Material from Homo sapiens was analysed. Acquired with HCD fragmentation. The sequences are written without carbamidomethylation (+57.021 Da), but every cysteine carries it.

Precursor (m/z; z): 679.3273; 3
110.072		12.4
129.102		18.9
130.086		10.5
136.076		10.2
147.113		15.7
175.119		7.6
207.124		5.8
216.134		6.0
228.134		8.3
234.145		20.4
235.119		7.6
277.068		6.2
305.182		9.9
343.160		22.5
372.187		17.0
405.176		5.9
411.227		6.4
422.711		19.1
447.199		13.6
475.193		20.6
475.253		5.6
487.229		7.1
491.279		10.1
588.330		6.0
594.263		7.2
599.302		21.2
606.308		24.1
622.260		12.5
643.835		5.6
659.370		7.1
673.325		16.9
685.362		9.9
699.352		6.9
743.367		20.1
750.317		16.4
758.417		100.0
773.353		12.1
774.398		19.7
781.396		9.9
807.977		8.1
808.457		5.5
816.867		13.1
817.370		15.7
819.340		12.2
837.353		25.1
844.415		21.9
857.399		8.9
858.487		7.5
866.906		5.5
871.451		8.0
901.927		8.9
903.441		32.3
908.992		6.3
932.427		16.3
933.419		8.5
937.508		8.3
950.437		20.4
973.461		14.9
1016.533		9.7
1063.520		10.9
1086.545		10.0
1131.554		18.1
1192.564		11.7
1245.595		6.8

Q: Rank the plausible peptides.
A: (pyro)-QEPHFQSLLETHDSVASK
ID confidence: 0.99

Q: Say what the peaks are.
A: 110.072 H immonium; 129.102 y1-H2O; 130.086 y1-NH3; 147.113 y1; 207.124 int PH-CO; 216.134 y2-H2O; 234.145 y2; 235.119 int PH; 305.182 y3; 372.187 y7++; 422.711 y8++; 447.199 a4; 475.193 b4; 487.229 y9++; 491.279 y5; 594.263 a5; 599.302 y16+++; 606.308 y6; 622.260 b5; 643.835 y12++; 673.325 precursor-H2O+++; 699.352 y13-NH3++; 743.367 y7; 750.317 b6; 773.353 b13++; 781.396 y14++; 816.867 b14++; 817.370 b14++ iso1; 819.340 b7-H2O; 837.353 b7; 844.415 y8; 857.399 b15-H2O++; 901.927 b16++; 932.427 b8-H2O; 950.437 b8; 973.461 y9; 1063.520 b9; 1086.545 y10; 1192.564 b10